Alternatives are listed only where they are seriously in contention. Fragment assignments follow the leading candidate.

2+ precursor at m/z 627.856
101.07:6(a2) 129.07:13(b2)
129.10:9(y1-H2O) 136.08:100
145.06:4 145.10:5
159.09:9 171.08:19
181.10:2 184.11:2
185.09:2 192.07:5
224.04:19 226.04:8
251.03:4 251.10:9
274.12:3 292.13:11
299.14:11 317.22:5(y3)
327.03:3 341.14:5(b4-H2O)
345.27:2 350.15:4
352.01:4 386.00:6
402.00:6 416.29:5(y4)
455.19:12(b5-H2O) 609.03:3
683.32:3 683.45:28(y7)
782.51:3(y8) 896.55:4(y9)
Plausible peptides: {"AGTENVPGIVGLK": "almost certain"}
Modified residues: none | Formula: C55H95N15O18 | Calculated mass: 1253.6980 Da | Backbone bonds with an ion: 6 of 12 | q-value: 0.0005 | Taxon: Bacillus subtilis | Measured neutral mass: 1253.697 Da

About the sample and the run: Source organism: Bacillus subtilis subsp. subtilis str. 168. The protein sample was treated with trypsin for digestion. Spectra from Q Exactive.